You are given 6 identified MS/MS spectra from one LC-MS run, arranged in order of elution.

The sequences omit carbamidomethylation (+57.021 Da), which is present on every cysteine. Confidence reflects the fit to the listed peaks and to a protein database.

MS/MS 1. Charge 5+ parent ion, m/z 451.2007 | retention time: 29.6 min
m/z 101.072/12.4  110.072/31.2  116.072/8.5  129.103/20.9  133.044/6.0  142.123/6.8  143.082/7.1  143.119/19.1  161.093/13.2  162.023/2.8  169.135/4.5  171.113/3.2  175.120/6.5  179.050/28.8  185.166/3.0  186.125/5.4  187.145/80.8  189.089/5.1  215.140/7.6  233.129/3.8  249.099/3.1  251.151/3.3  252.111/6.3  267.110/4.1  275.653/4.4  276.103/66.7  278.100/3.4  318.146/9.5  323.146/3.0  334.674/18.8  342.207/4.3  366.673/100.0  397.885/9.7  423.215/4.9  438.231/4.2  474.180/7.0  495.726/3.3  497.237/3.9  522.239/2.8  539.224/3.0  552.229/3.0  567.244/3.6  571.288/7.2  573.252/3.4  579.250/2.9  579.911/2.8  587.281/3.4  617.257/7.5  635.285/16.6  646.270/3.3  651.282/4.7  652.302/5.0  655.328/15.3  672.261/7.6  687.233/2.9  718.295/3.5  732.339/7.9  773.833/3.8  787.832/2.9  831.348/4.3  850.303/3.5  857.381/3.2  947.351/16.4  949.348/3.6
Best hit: TLTSGGHAEHEGKPYCNHPC (prob. 90%)
Mods: only the fixed ones
Error: +6.0 ppm
Protein match: Cysteine-rich protein 1 (CRIP1, P50238)
Residues the ladder does not order: T1-L2, H7-K13, C16-H18
Assigned peaks: 179.05 -> y1 | 276.10 -> y2 | 687.23 -> y5 | 850.30 -> y6 | 947.35 -> y7 | 474.18 -> y7++ | 579.25 -> y14+++ | 617.26 -> y16+++ | 646.27 -> y17+++ | 215.14 -> b2 | 187.15 -> a2 | 252.11 -> int GGH | 323.15 -> int GGHA | 672.26 -> int PYCNH | 110.07 -> H immonium | 133.04 -> C(cam) immonium

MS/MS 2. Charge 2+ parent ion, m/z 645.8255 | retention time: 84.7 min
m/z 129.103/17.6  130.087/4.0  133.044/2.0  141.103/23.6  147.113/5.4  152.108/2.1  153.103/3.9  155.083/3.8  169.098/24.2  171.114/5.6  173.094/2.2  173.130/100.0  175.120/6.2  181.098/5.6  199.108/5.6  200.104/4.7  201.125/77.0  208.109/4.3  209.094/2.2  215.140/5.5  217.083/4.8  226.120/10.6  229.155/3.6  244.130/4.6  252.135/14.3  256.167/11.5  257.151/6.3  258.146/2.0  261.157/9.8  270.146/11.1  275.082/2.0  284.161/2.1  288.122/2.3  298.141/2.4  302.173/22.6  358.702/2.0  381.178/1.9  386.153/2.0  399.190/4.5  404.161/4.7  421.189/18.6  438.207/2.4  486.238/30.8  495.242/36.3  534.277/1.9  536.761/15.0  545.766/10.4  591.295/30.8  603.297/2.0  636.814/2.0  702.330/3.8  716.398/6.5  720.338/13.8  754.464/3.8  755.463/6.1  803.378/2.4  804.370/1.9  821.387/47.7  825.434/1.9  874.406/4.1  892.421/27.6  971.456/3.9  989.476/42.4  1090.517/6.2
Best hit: SLTPATEGLCNK (prob. 99%)
Mods: only the fixed ones
Error: +6.1 ppm
Protein match: Glyoxylate reductase/hydroxypyruvate reductase (GRHPR, Q9UBQ7)
Residues the ladder does not order: S1-L2
Assigned peaks: 147.11 -> y1 | 261.16 -> y2 | 421.19 -> y3 | 534.28 -> y4 | 591.30 -> y5 | 720.34 -> y6 | 821.39 -> y7 | 892.42 -> y8 | 989.48 -> y9 | 495.24 -> y9++ | 1090.52 -> y10 | 545.77 -> y10++ | 201.13 -> b2 | 302.17 -> b3 | 129.10 -> y1-H2O | 130.09 -> y1-NH3 | 244.13 -> y2-NH3 | 404.16 -> y3-NH3 | 702.33 -> y6-H2O | 803.38 -> y7-H2O | 874.41 -> y8-H2O | 438.21 -> y8-NH3++ | 486.24 -> y9-H2O++ | 536.76 -> y10-H2O++ | 284.16 -> b3-H2O | 173.13 -> a2 | 636.81 -> precursor-H2O++ | 141.10 -> int PA-CO | 155.08 -> int AT-H2O | 169.10 -> int PA | 171.11 -> int GL | 173.09 -> int AT | 181.10 -> int TP-H2O | 199.11 -> int TP | 215.14 -> int LT | 252.14 -> int TPA-H2O | 270.15 -> int TPA | 275.08 -> int CN | 288.12 -> int TEG | 399.19 -> int PATE | 133.04 -> C(cam) immonium

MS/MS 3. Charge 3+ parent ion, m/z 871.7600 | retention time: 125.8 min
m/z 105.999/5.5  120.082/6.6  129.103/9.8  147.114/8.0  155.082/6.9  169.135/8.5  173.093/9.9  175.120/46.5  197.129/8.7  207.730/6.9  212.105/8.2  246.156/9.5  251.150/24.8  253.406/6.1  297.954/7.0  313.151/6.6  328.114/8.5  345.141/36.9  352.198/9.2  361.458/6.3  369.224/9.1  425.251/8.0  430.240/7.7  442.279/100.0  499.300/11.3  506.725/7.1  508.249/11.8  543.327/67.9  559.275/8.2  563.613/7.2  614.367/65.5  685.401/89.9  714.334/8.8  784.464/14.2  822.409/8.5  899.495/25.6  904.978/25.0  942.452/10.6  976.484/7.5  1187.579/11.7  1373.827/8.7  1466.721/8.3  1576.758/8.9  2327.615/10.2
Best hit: LHTAAN[Deamidated]AAATATETTCQDVAATPVAR (prob. 90%)
Mods: deamidation on N6
Error: +3.1 ppm
Protein match: Large ribosomal subunit protein mL65 (MRPS30, Q9NP92)
Residues the ladder does not order: L1-H2, A4-A9, T10-T15, C16-Q17, P23-V24
Assigned peaks: 175.12 -> y1 | 246.16 -> y2 | 442.28 -> y4 | 543.33 -> y5 | 614.37 -> y6 | 685.40 -> y7 | 784.46 -> y8 | 899.50 -> y9 | 1187.58 -> y11 | 251.15 -> b2 | 352.20 -> b3 | 822.41 -> b9 | 425.25 -> y4-NH3 | 976.48 -> b11-H2O | 155.08 -> int TA-H2O | 169.14 -> int PV-CO | 173.09 -> int TA | 197.13 -> int PV

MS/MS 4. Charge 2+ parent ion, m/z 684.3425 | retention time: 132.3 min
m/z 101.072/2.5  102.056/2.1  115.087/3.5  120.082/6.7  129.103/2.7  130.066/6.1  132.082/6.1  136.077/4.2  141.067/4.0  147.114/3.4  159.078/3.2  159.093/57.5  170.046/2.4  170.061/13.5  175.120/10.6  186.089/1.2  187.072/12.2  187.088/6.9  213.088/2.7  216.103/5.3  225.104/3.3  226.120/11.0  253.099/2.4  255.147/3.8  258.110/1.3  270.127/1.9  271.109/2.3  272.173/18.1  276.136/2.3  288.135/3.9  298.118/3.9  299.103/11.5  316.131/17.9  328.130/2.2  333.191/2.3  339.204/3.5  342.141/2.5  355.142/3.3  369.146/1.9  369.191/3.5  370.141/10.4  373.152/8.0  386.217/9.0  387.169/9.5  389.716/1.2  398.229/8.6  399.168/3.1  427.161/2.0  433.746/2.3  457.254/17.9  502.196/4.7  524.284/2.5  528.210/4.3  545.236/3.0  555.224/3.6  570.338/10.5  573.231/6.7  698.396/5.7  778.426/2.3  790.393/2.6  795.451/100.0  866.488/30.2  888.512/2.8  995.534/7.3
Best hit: GEWEAPQIANPR (prob. 99%)
Mods: none
Error: +5.5 ppm
Protein match: Calnexin (CANX, P27824)
Residues the ladder does not order: G1-E2
Assigned peaks: 175.12 -> y1 | 272.17 -> y2 | 386.22 -> y3 | 457.25 -> y4 | 570.34 -> y5 | 698.40 -> y6 | 795.45 -> y7 | 398.23 -> y7++ | 866.49 -> y8 | 433.75 -> y8++ | 995.53 -> y9 | 187.07 -> b2 | 373.15 -> b3 | 502.20 -> b4 | 573.23 -> b5 | 255.15 -> y2-NH3 | 369.19 -> y3-NH3 | 778.43 -> y7-NH3 | 389.72 -> y7-NH3++ | 355.14 -> b3-H2O | 555.22 -> b5-H2O | 159.08 -> a2 | 545.24 -> a5 | 186.09 -> int AN | 226.12 -> int PQ | 288.14 -> int EW-CO | 298.12 -> int EW-H2O | 316.13 -> int EW | 339.20 -> int PQI | 387.17 -> int WEA | 524.28 -> int PQIAN | 101.07 -> Q immonium | 102.06 -> E immonium | 159.09 -> W immonium

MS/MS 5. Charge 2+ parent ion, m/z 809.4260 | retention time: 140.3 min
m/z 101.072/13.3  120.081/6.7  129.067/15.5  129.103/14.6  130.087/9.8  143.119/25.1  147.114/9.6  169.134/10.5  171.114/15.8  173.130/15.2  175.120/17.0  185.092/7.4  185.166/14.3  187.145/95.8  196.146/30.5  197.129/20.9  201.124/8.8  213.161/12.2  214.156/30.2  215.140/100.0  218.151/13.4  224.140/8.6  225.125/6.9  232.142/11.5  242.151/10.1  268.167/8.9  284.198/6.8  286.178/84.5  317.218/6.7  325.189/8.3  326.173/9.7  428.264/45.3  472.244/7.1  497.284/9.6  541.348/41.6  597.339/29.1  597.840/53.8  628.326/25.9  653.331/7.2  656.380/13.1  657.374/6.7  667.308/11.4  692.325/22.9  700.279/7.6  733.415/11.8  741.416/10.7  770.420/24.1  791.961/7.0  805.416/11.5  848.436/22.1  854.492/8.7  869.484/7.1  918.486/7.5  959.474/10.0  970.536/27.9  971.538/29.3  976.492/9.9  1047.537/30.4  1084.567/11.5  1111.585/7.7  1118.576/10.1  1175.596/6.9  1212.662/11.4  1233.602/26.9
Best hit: TLAVN[Deamidated]AAQDSTDLVAK (prob. 99%)
Mods: deamidation on N5
Error: +7.2 ppm
Protein match: T-complex protein 1 subunit alpha (TCP1, P17987)
Residues the ladder does not order: T1-L2, S10-L13
Assigned peaks: 147.11 -> y1 | 218.15 -> y2 | 317.22 -> y3 | 733.42 -> y7 | 848.44 -> y8 | 976.49 -> y9 | 1047.54 -> y10 | 1118.58 -> y11 | 1233.60 -> y12 | 215.14 -> b2 | 286.18 -> b3 | 129.10 -> y1-H2O | 130.09 -> y1-NH3 | 201.12 -> y2-NH3 | 959.47 -> y9-NH3 | 197.13 -> b2-H2O | 268.17 -> b3-H2O | 187.15 -> a2 | 284.20 -> int LAV | 101.07 -> Q immonium

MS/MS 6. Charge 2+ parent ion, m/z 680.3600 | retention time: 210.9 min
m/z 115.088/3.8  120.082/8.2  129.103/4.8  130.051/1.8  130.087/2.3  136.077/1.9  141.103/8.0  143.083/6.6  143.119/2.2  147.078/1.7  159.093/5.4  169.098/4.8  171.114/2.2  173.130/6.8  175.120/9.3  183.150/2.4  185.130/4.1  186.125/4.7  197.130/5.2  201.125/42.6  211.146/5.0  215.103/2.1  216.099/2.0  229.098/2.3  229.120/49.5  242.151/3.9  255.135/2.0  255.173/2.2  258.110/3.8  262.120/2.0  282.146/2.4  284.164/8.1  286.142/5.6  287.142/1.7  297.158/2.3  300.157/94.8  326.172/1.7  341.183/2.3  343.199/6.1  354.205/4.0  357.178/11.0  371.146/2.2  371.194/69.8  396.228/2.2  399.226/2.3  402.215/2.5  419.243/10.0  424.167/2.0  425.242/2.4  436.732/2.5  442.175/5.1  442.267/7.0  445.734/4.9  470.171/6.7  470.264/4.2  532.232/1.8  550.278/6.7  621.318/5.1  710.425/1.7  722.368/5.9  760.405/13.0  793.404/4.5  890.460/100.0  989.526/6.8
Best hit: DIAAVPATAMPFR (prob. 99%)
Mods: none
Error: +2.8 ppm
Protein match: Fatty acid synthase (FASN, P49327)
Residues the ladder does not order: D1-I2, P11-F12
Assigned peaks: 175.12 -> y1 | 419.24 -> y3 | 550.28 -> y4 | 621.32 -> y5 | 722.37 -> y6 | 793.40 -> y7 | 890.46 -> y8 | 445.73 -> y8++ | 989.53 -> y9 | 229.12 -> b2 | 300.16 -> b3 | 371.19 -> b4 | 470.26 -> b5 | 402.22 -> y3-NH3 | 436.73 -> y8-H2O++ | 282.15 -> b3-H2O | 201.13 -> a2 | 343.20 -> a4 | 442.27 -> a5 | 115.09 -> int AA-CO | 141.10 -> int PA-CO | 143.08 -> int AA | 143.12 -> int AV-CO | 169.10 -> int PA | 171.11 -> int AV | 185.13 -> int IA | 197.13 -> int VP | 242.15 -> int AAV | 341.18 -> int PATA | 120.08 -> F immonium

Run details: The sample was prepared from Homo sapiens. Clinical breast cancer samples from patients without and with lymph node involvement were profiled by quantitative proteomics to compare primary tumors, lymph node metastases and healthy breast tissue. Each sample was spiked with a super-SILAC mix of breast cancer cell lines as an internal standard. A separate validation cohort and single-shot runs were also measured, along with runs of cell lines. Conditions of this sample: material: cell line. Spectra were acquired by HCD fragmentation.